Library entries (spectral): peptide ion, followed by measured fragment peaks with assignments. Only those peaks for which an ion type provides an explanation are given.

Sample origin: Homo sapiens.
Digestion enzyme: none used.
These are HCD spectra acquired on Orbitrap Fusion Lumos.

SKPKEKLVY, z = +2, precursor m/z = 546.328
136.076 6 Y immonium
182.082 14 y_1
198.124 19 b_2-H2O
199.108 5 b_2-NH3
216.134 51 b_2
226.155 8 int(KP)
281.150 10 y_2
355.200 4 int(PKE)
397.252 3 b_7-H2O++
406.256 5 b_7++
438.763 47 y_7++
455.790 31 b_8++
470.298 4 int(EKLV)
483.294 10 int(KPKE)
522.330 5 y_4
570.325 3 b_5
596.377 20 int(PKEKL)
695.445 93 int(PKEKLV)
698.421 4 b_6
779.465 5 y_6
793.496 4 b_7-H2O
811.506 10 b_7
858.510 7 y_7-H2O
876.519 100 y_7
910.576 10 b_8
Posterior probability: 0.99

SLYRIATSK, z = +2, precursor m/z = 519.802
129.103 87 y_1-H2O
130.086 37 y_1-NH3
136.076 38 Y immonium
147.113 59 y_1
173.129 90 a_2
201.123 22 b_2
216.134 21 y_2-H2O
234.145 66 y_2
317.182 10 y_3-H2O
335.192 27 y_3
394.226 7 b_7-H2O++
406.232 16 y_4
419.742 11 y_7++
476.284 16 y_8++
510.795 75 p-H2O++
605.379 12 a_5
633.372 13 b_5
675.416 11 y_6
704.410 52 b_6
777.462 16 a_7
787.447 32 b_7-H2O
805.457 84 b_7
820.467 14 y_7-H2O
821.456 27 y_7-NH3
838.480 100 y_7
874.478 16 b_8-H2O
892.492 83 b_8
Posterior probability: 0.99

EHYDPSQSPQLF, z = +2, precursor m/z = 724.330
110.071 12 H immonium
120.081 31 F immonium
136.075 26 Y immonium
166.086 27 y_1
185.092 9 int(PS)
198.123 9 int(PQ-CO)
226.118 100 int(PQ)
242.150 14 int(QL)
249.098 20 b_2-H2O
267.109 30 b_2
279.170 30 y_2
313.151 16 int(PSQ)
339.203 19 int(PQL)
426.236 15 int(SPQL)
430.172 13 b_3
504.283 25 y_4
527.188 44 b_4-H2O
545.199 30 b_4
576.242 17 b_10-H2O++
625.294 11 int(PSQSPQ)
857.344 38 b_7
926.366 44 b_8-H2O
944.373 89 b_8
1151.472 12 b_10-H2O
1169.484 61 b_10
Posterior probability: 0.99

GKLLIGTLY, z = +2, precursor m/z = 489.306
136.076 57 Y immonium
182.081 100 y_1
186.124 22 b_2
254.151 33 int(IGT-H2O)
272.161 12 int(IGT)
281.197 11 b_3-H2O
295.165 36 y_2
299.208 11 b_3
412.292 25 b_4
497.381 13 a_5
525.377 23 b_5
665.435 44 b_7-H2O
683.446 27 b_7
796.530 26 b_8
Posterior probability: 0.99

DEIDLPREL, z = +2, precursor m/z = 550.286
132.102 8 y_1
201.123 4 int(ID-CO)
217.082 38 a_2
229.118 7 int(ID)
243.135 2 y_2-H2O
245.077 67 b_2
330.166 2 a_3
340.150 3 b_3-H2O
358.162 4 b_3
417.246 3 y_3
428.253 2 y_7++
455.178 2 b_4-H2O
473.187 12 b_4
496.290 2 y_4-H2O
497.272 4 y_4-NH3
514.298 67 y_4
586.278 1 b_5
610.350 2 y_5-NH3
627.383 47 y_5
742.410 100 y_6
855.494 37 y_7
Posterior probability: 0.99